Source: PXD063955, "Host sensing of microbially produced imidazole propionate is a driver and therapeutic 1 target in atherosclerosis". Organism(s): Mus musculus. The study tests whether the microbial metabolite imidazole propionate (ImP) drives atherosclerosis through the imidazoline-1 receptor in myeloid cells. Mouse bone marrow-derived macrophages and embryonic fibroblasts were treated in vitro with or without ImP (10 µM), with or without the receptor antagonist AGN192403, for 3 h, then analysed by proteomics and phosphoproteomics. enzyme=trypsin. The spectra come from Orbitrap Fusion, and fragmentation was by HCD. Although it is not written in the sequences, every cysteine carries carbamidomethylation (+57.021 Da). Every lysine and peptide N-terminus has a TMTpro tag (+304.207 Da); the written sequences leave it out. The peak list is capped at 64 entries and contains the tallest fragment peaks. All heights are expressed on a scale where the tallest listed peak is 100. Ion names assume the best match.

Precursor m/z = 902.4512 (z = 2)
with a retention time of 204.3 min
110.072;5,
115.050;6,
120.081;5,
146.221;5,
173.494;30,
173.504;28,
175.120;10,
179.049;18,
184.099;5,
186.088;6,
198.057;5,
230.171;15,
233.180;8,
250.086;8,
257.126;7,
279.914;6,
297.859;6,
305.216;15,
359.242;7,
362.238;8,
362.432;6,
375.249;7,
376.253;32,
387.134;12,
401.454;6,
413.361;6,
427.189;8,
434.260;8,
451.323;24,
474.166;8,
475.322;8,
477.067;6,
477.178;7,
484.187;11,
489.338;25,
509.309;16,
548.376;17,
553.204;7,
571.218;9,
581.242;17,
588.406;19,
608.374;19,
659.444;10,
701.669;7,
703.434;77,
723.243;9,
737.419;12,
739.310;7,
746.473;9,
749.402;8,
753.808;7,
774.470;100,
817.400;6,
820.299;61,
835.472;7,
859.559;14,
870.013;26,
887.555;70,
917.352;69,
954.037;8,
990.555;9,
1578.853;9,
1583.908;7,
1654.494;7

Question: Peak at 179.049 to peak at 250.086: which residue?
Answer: Here the gap is 71.037, a match for alanine (A) with its residue mass of 71.037.

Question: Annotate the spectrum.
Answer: b5 774.470; b4 703.434; b6 887.555; y8 917.352; y7 820.299; b1 376.253; b2 489.338; b3 588.406; y1 179.049; int PPPCE 581.242; tag ion 305.216; a6 859.559; int PCE 387.134; int PPCE 484.187; a5 746.473; y6 723.243; int PPCES 571.218; y2 250.086; int PCES 474.166

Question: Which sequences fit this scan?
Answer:
1) AIVDALPPPCESAC, probability 0.99